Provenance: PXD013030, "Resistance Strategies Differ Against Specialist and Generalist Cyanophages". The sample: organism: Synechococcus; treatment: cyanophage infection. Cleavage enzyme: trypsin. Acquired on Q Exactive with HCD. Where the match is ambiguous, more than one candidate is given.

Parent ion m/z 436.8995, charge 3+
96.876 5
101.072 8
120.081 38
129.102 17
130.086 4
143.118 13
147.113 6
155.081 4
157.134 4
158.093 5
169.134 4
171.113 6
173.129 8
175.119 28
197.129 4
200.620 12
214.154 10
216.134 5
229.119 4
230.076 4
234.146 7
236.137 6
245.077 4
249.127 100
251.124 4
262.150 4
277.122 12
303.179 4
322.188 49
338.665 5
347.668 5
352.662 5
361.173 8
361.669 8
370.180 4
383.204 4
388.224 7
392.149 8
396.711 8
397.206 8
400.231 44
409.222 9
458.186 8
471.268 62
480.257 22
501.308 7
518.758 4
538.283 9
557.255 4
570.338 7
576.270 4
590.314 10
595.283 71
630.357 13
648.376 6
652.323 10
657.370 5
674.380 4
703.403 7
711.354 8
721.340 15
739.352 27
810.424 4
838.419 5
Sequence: SRFFNSVAPQR (99%)
Modified residues: none
Molecular formula: C58H89N19O16
Theoretical neutral mass: 1307.6735 Da
Mass error: +2.4 ppm
Backbone bonds with an ion: 7 of 10
Order not shown by the fragments: S1-F4
Fragment matches: [(471.268, "y4"), (400.231, "y3"), (120.081, "F immonium"), (175.119, "y1"), (739.352, "b6"), (721.340, "b6-H2O"), (200.620, "y3^2"), (652.323, "b5"), (538.283, "b4"), (361.173, "b6-H2O^2"), (101.072, "Q immonium"), (361.669, "b6-NH3^2"), (711.354, "a6"), (570.338, "y5"), (236.137, "y4^2"), (657.370, "y6"), (158.093, "y1-NH3"), (838.419, "b7"), (810.424, "a7"), (370.180, "b6^2"), (383.204, "y3-NH3"), (303.179, "y2")]